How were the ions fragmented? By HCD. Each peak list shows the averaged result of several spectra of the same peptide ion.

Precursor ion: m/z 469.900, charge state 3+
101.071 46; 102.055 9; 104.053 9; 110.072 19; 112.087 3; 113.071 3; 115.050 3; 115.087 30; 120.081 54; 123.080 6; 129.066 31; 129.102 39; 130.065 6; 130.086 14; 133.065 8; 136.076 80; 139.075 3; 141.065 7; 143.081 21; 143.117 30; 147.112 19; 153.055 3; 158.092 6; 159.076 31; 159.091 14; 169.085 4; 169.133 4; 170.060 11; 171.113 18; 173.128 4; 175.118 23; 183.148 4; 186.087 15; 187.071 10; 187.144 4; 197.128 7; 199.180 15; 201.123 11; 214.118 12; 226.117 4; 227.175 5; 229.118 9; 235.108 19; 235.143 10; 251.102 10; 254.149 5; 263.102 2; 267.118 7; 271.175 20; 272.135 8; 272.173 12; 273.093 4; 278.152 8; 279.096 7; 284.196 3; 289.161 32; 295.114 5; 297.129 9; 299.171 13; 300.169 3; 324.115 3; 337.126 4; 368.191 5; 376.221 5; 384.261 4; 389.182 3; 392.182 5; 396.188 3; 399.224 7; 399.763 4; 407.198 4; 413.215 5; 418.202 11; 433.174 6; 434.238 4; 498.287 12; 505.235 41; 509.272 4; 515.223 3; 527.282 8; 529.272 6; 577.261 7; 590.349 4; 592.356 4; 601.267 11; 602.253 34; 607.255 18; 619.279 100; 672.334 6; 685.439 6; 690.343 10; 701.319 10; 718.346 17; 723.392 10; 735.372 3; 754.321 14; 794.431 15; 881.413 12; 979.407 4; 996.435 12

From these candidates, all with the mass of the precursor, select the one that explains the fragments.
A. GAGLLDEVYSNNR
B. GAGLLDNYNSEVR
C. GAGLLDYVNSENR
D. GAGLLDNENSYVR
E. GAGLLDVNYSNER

GAGLLDYVNSENR, candidate C.

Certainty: 99%
Identified fragments:
a2+	101.071
immonium E	102.055
immonium R-NH3	112.087
b2+	129.066
immonium Y	136.076
int. GL-CO	143.117
a3+	158.092
int. GL	171.113
y1+	175.118
b3+	186.087
int. LL-CO	199.180
int. LD-CO	201.123
int. VN	214.118
int. LL	227.175
int. LD	229.118
int. DY-CO	251.102
a4+	271.175
y2-NH3+	272.135
int. DY	279.096
int. GLL	284.196
y2+	289.161
b4+	299.171
b4+ isotope	300.169
int. LDY	392.182
int. GLLD	399.224
y3+	418.202
y4+	505.235
b6-H2O+	509.272
b6+	527.282
y5-H2O+	601.267
y5-NH3+	602.253
y5+	619.279
b7-H2O+	672.334
b7+	690.343
y6-NH3+	701.319
y6+	718.346
y7+	881.413
y8-NH3+	979.407
y8+	996.435